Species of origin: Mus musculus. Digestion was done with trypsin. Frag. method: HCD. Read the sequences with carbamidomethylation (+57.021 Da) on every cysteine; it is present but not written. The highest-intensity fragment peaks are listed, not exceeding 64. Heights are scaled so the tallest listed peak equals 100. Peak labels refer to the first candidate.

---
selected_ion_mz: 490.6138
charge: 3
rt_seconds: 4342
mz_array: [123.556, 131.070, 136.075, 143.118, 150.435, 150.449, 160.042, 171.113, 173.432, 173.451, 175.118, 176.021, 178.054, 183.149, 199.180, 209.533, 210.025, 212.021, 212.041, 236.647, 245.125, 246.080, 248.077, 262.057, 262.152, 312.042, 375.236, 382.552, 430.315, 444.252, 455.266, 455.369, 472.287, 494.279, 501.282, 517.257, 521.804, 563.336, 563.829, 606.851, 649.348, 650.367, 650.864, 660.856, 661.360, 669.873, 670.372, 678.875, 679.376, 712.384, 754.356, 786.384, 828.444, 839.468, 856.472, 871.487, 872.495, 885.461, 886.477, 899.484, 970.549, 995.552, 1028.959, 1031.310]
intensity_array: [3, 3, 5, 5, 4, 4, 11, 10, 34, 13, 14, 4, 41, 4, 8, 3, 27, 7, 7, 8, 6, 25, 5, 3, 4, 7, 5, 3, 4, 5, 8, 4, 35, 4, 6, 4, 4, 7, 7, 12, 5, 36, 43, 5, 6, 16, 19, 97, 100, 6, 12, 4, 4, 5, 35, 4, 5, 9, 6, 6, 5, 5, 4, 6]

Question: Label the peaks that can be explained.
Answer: y1 +R 175.118 | y2 +S 262.152 | y3 +I 375.236 | y4 +P 472.287 | y4^2 236.647 | y8 856.472 | y10^2 +IR 563.336 | y11^2 +S 606.851 | y12^2 +S 650.367 | y13^2 +G 678.875 | b2 +LG 171.113 | b9 899.484 | y2-NH3 245.125 | y4-NH3 455.266 | y9-NH3 995.552 | y13-H2O^2 669.873 | y13-NH3^2 670.372 | a2 143.118 | a9 871.487 | y12^2 13C 650.864 | y13^2 13C 679.376

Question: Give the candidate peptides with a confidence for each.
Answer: LGSSIRPGMVPISR
Probability correct: 99%

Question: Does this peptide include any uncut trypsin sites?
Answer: No, none.